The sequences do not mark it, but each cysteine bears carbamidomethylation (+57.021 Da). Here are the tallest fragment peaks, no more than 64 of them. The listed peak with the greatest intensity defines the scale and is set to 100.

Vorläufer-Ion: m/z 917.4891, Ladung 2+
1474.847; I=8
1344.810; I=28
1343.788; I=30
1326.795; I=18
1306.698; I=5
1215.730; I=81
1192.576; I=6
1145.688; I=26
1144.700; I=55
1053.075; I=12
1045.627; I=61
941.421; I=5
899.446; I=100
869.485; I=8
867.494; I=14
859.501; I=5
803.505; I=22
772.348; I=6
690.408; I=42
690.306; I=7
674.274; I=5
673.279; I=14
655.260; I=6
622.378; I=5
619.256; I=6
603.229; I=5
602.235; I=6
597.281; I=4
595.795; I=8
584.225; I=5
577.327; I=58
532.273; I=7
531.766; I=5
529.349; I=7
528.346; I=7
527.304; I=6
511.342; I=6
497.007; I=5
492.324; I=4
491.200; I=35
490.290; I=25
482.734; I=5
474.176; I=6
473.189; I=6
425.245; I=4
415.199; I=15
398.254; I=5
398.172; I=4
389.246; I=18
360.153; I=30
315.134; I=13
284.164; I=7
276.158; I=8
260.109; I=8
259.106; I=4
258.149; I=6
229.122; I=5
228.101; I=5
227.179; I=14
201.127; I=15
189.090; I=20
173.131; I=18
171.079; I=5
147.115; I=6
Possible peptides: {"TSGNMQAVELLLSTLEK": 0.99}
Modified residues: none; Error: +4.5 ppm; Backbone bonds with an ion: 13 of 16; From protein: Interferon-induced helicase C domain-containing protein 1 (IFIH1, Q9BYX4); Position in protein: 52-68; Order not fixed by the main ion series: T1-S2, G3-N4, E9-L10
Peak annotations: {"y1": 147.12, "y2": 276.16, "y3": 389.25, "y4": 490.29, "y5": 577.33, "y6": 690.41, "y7": 803.51, "y9": 1045.63, "y10": 1144.70, "y11": 1215.73, "y12": 1343.79, "y13": 1474.85, "b2": 189.09, "b4": 360.15, "b5": 491.20, "b6": 619.26, "b7": 690.31, "y2-H2O": 258.15, "b2-H2O": 171.08, "b3-H2O": 228.10, "b5-H2O": 473.19, "b5-NH3": 474.18, "b6-NH3": 602.24, "b7-NH3": 673.28, "b8-NH3": 772.35, "int(LS-CO)": 173.13, "int(LS)": 201.13, "int(LL)": 227.18, "int(VE)": 229.12, "int(SGN)": 259.11, "int(MQ)": 260.11}

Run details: Species: Homo sapiens. The data were collected using HCD fragmentation.